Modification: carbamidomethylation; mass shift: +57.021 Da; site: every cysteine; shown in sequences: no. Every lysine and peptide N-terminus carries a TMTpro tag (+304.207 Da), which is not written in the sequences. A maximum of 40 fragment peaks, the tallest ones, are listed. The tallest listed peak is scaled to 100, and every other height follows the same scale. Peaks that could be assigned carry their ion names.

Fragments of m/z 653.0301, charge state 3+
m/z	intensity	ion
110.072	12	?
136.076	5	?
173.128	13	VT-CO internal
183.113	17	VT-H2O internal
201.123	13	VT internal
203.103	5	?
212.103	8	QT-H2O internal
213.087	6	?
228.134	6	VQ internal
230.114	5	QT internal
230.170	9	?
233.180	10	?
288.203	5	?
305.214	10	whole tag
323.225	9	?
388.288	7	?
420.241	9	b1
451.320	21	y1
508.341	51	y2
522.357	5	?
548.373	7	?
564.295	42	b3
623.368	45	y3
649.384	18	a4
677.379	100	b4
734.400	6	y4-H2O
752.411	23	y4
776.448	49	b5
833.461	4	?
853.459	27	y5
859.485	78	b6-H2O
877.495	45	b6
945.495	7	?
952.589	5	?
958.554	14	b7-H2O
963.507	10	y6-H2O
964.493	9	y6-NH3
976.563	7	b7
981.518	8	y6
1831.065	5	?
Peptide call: DSGIVTVQTEN[+0.9840]GK
Conf.: almost certain, 99%
Precursor error: +1.2 ppm | Share of listed intensity explained: 86% | Cleavages seen: 11 of 12 | Protein match: Myosin-6 (LOC103065347, A0A9F5JBQ6) | Residues: 55-67 | Measured neutral mass: 1956.068 Da

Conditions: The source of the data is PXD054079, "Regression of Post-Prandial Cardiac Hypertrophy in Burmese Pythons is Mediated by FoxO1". Origin (species): Python bivittatus. Recorded for this sample: material: heart ventricle tissue; mixed: pooled feeding timepoints (TMT multiplex). Proteins were proteolysed with trypsin. The instrument in this experiment was Q Exactive HF-X. Where isotope peaks gave a fragment's charge, it was converted to its singly charged m/z.